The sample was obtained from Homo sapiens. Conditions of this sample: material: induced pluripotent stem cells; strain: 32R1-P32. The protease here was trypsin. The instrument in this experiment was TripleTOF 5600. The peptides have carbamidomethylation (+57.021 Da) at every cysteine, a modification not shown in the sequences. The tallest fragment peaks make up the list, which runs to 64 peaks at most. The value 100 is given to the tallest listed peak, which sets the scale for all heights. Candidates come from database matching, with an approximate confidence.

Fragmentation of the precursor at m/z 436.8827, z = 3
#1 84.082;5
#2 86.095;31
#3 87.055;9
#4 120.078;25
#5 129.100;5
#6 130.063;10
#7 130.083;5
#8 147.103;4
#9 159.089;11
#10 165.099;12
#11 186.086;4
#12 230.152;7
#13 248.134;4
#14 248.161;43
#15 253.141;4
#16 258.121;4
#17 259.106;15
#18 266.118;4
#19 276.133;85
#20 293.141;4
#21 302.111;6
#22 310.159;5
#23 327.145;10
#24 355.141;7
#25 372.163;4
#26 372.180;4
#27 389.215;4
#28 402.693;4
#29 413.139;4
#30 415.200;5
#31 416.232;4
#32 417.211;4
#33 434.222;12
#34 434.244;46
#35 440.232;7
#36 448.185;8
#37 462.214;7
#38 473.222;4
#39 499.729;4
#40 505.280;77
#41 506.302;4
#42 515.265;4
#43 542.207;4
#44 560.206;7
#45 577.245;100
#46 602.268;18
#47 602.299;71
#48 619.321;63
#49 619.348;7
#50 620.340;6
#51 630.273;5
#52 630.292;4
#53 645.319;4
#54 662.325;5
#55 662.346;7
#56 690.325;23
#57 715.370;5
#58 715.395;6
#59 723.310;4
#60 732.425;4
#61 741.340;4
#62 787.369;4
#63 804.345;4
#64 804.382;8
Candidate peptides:
* FQWDLNAWTK - very strong
Molecular formula: C63H85N15O16
From protein: Transcription intermediary factor 1-beta (TRIM28, Q13263)
Protein positions: 391-400
Taxon: Homo sapiens
Residues whose order the peaks leave open: F1-Q2, T9-K10
Marked peaks:
- imm L/I, 86.095
- imm N, 87.055
- imm F, 120.078
- imm W, 159.089
- internal NA, 186.086
- y2-H2O, 230.152
- y2, 248.161
- y4^2, 253.141
- b2-H2O, 258.121
- b2-NH3, 259.106
- b2, 276.133
- y5^2, 310.159
- internal WDL, 415.200
- y3-H2O, 416.232
- y3-NH3, 417.211
- a3, 434.222
- y3, 434.244
- b3, 462.214
- y4, 505.280
- b4-NH3, 560.206
- b4, 577.245
- y5-NH3, 602.299
- y5, 619.321
- b5, 690.325
- y6-NH3, 715.370
- b6, 804.382